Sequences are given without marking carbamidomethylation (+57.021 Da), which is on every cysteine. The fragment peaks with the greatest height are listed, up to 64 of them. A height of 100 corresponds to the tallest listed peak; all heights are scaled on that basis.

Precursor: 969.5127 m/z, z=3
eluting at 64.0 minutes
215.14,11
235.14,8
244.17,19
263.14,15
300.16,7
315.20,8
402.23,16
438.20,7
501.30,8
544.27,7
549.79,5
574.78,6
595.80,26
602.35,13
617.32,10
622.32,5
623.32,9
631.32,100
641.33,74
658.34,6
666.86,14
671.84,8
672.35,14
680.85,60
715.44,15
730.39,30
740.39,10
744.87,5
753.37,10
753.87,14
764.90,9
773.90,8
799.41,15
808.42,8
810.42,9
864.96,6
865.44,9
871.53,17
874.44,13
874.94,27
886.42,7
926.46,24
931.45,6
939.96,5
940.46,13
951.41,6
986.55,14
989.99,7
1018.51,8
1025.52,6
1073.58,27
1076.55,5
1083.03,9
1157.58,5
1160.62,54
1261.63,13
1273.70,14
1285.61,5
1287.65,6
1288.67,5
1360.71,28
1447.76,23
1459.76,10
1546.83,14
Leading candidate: YVLPHTHDLNAVVSSLSSDGVLTVSAPK
Match probability: 99%
Precursor mass error: -0.8 ppm; Explained intensity: 61%; Backbone bonds with an ion: 18 of 27; Observed mass: 2905.516 Da; Order not shown by the fragments: Y1-V2, L3-L9, G20-V21, P27-K28
Fragment matches:
244.17  y2
315.20  y3
402.23  y4
501.30  y5
602.35  y6
715.44  y7
871.53  y9
986.55  y10
1073.58  y11
1160.62  y12
1273.70  y13
1447.76  y15
1546.83  y16
263.14  b2
1076.55  b9
595.80  b10²⁺
1261.63  b11
631.32  b11²⁺
680.85  b12²⁺
1459.76  b13
730.39  b13²⁺
773.90  b14²⁺
1018.51  b19²⁺
622.32  b11-H2O²⁺
671.84  b12-H2O²⁺
672.35  b12-NH3²⁺
764.90  b14-H2O²⁺
808.42  b15-H2O²⁺
864.96  b16-H2O²⁺
865.44  b16-NH3²⁺
235.14  a2
215.14  LT internal
Probable second peptide in the scan: EIGLEQVLHGEHYIEMVGEVPPQDGK, 3+, precursor 968.48. Ions: b3 300.16, y5 544.27, y6 641.33, y7 740.39, y9 926.46, y10 1025.52, y12 1285.61

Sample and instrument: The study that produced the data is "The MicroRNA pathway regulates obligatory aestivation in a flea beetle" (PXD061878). The analysed material came from Psylliodes chrysocephalus. Recorded for this sample: material: whole body, adult females (pool of 4). Proteins were cut into peptides with trypsin. Instrument = Q Exactive; fragmentation = HCD.